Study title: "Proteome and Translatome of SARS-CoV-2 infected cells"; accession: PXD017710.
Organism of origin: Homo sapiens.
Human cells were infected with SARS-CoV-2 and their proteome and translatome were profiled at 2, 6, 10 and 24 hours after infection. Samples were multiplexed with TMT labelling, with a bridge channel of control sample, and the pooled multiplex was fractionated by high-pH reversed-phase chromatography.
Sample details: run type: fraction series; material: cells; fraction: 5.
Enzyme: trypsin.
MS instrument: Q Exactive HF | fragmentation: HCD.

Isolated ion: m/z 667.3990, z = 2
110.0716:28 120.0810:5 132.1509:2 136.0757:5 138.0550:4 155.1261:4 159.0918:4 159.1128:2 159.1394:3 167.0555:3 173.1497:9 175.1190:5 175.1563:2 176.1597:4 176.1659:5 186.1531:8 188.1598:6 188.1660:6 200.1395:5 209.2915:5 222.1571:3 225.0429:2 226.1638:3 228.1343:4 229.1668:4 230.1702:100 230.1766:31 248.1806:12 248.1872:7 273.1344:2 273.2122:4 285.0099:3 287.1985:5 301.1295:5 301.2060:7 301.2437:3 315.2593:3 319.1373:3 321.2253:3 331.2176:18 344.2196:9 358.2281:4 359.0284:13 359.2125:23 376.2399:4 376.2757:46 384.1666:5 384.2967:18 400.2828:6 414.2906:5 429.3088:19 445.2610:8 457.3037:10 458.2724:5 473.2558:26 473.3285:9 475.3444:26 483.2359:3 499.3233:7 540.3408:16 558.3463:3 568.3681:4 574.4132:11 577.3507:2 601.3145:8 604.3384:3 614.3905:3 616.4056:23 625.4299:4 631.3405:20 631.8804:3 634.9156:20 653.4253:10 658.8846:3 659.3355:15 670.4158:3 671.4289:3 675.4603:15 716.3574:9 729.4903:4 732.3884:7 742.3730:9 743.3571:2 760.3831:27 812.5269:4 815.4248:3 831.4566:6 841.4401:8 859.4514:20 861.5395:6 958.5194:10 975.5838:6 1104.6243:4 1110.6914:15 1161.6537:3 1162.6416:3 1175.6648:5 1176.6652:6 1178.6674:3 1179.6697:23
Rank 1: [TMT6plex]-ENWTVVK[TMT6plex] (99%)
Mods: a TMT 6/10/11-plex tag on the N-terminus and a TMT 6/10/11-plex tag on K7 | Calculated mass: 1332.7807 Da | Protein match: Chromatin assembly factor 1 subunit B (CHAF1B, Q13112) | Location: 117-123 | Organism: Homo sapiens | Residues whose order the peaks leave open: none
Assigned peaks: 376.2757 y1; 475.3444 y2; 574.4132 y3; 675.4603 y4; 861.5395 y5; 975.5838 y6; 359.2125 b1; 473.2558 b2; 659.3355 b3; 760.3831 b4; 859.4514 b5; 958.5194 b6; 742.3730 b4-H2O; 743.3571 b4-NH3; 841.4401 b5-H2O; 331.2176 a1; 445.2610 a2; 631.3405 a3; 732.3884 a4; 831.4566 a5; 658.8846 prec-NH3^2+; 159.0918 imm W; 230.1702 tag ion